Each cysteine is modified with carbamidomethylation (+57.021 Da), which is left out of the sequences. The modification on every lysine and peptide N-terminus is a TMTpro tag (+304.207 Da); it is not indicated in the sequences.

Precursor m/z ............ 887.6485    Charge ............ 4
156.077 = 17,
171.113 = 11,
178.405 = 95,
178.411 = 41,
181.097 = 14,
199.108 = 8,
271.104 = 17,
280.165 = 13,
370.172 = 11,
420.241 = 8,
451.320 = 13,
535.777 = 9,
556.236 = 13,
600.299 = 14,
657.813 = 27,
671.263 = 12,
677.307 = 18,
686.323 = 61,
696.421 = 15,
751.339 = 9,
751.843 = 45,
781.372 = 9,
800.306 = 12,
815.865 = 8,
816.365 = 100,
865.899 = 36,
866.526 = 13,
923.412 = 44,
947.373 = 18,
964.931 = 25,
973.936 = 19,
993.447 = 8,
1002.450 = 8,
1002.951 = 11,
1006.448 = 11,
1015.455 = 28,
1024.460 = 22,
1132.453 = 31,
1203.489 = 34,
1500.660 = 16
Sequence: DSIRDYEDGM(ox)EVDTTPTVAGQFEDADVDH (prob. 0.99)
Modified residues: oxidation on M10
Bond coverage: 16 of 28
Protein: Methylosome subunit pICln (CLNS1A, P54105)
Taxon: Homo sapiens
Observed mass: 3546.565 Da
Peptide ends: one end was not made by the enzyme
Ion assignments: y1+ 156.08; internal-VA 171.11; internal-TP-H2O 181.10; internal-TP 199.11; y2+ 271.10; y3+ 370.17; b1+ 420.24; y5+ 556.24; y6+ 671.26; b10++ 751.84; y7+ 800.31; b11++ 816.37; b12++ 865.90; b13++ 923.41; y8+ 947.37; b14-H2O++ 964.93; b14++ 973.94; b15-H2O++ 1015.46; b15++ 1024.46; y10+ 1132.45; y11+ 1203.49; y14+ 1500.66

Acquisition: This one is from Homo sapiens. Proteolysis: trypsin. Acquired on Orbitrap Fusion Lumos with HCD.